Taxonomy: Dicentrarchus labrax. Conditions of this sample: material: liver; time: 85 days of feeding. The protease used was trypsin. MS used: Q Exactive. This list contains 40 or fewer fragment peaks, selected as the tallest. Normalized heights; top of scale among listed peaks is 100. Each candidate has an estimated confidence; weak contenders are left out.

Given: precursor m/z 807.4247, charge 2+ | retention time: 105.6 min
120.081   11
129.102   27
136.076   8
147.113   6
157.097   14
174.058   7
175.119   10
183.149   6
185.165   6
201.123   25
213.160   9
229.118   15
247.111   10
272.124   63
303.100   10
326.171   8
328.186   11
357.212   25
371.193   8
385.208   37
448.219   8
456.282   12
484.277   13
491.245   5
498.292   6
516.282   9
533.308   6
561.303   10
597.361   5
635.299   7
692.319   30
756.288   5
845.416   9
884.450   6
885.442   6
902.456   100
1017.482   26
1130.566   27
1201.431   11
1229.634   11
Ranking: {"GVDIVLDPLGGSDTQK": "99%"}
PTMs: none; Molecular formula: C69H116N18O26; Precursor error: +2.5 ppm; Explained intensity: 78%; Precursor neutral mass: 1612.835 Da; Residues the ladder does not order: G1-V2, P8-L9, G11-S12, D13-Q15
Fragment assignments: y9 = 902.456, b3 = 272.124, b4 = 385.208, y7 = 692.319, a2 = 129.102, y11 = 1130.566, y10 = 1017.482, DI-CO internal = 201.123, a4 = 357.212, DI internal = 229.118, b2 = 157.097, b5 = 484.277, a5 = 456.282, y12 = 1229.634, VDI internal = 328.186, IV internal = 213.160, LDP internal = 326.171, y6 = 635.299, IV-CO internal = 185.165, y9-H2O = 884.450, y1 = 147.113, y4 = 491.245, b6 = 597.361